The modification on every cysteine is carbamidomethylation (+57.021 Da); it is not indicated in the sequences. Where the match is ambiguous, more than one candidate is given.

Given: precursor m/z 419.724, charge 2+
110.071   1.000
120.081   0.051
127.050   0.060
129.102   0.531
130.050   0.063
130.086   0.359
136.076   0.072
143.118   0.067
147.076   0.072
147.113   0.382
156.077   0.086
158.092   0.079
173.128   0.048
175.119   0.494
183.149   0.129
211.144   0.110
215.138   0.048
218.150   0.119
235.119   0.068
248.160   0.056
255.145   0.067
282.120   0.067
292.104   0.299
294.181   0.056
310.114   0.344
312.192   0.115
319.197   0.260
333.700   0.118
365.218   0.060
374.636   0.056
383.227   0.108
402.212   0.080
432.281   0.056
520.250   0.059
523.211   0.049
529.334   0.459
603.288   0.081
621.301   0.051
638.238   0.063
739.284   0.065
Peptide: GDHPITAK
Reliability: confident
Mods: none; Bonds covered: 6 of 7; Precursor neutral mass: 837.433 Da; Peptide ends: one end was not made by the enzyme; Order not shown by the fragments: G1-D2
Explained peaks:
110.071   1.000 = H immonium
120.081   0.051 = ?
127.050   0.060 = ?
129.102   0.531 = y1-H2O
130.050   0.063 = ?
130.086   0.359 = y1-NH3
136.076   0.072 = ?
143.118   0.067 = ?
147.076   0.072 = ?
147.113   0.382 = y1
156.077   0.086 = ?
158.092   0.079 = ?
173.128   0.048 = ?
175.119   0.494 = ?
183.149   0.129 = int. PI-CO
211.144   0.110 = int. PI
215.138   0.048 = int. IT
218.150   0.119 = y2
235.119   0.068 = int. HP
248.160   0.056 = ?
255.145   0.067 = ?
282.120   0.067 = a3
292.104   0.299 = b3-H2O
294.181   0.056 = int. PIT-H2O
310.114   0.344 = b3
312.192   0.115 = int. PIT
319.197   0.260 = y3
333.700   0.118 = y6++
365.218   0.060 = ?
374.636   0.056 = ?
383.227   0.108 = int. PITA
402.212   0.080 = ?
432.281   0.056 = y4
520.250   0.059 = b5
523.211   0.049 = ?
529.334   0.459 = y5
603.288   0.081 = b6-H2O
621.301   0.051 = b6
638.238   0.063 = ?
739.284   0.065 = ?

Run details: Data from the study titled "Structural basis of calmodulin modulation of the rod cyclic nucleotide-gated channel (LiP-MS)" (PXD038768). Sample source (organism): Bos taurus. The sample: material: rod outer segment membranes. The digest was prepared with trypsin. Run on Orbitrap Exploris 480, fragmented with HCD.